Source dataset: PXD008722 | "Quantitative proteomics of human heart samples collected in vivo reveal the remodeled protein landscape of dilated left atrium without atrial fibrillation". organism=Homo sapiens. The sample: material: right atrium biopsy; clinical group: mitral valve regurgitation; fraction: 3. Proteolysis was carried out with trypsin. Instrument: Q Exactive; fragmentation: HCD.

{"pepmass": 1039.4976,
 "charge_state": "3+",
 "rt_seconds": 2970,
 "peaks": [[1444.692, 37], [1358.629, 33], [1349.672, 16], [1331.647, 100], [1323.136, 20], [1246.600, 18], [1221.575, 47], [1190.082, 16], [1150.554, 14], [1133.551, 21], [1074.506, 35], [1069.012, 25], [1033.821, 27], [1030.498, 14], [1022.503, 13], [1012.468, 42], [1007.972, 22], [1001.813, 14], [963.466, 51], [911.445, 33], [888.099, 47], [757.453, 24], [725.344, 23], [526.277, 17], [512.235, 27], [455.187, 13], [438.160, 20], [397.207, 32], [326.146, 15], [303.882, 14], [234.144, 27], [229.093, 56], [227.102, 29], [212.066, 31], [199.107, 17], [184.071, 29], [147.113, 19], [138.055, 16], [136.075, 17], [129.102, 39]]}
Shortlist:
#1 NNPEPWNKLGPNDQYKFYSVNVDYSK, 99%
PTMs: none
Theoretical neutral mass: 3115.4676 Da
Share of listed intensity explained: 76%
From protein: Cytochrome c oxidase subunit NDUFA4 (NDUFA4, O00483)
Position in protein: 48-73
Taxon: Homo sapiens
Residues the ladder does not order: P5-W6, N7-K8, P11-Y15, S19-V20, N21-V22
Peak labels:
mz,ion
147.113,y1
234.144,y2
397.207,y3
199.107,y3(2+)
512.235,y4
725.344,y6
911.445,y8
1074.506,y9
1221.575,y10
1349.672,y11
1012.468,y17(2+)
1069.012,y18(2+)
1190.082,y20(2+)
1331.647,y22(2+)
1444.692,y24(2+)
963.466,y24(3+)
229.093,b2
326.146,b3
455.187,b4
1150.554,b10
129.102,y1-H2O
1323.136,y22-NH3(2+)
212.066,b2-NH3
438.160,b4-NH3
1033.821,prec-NH3(3+)
227.102,int. PE
526.277,int. PWNK
136.075,imm(Y)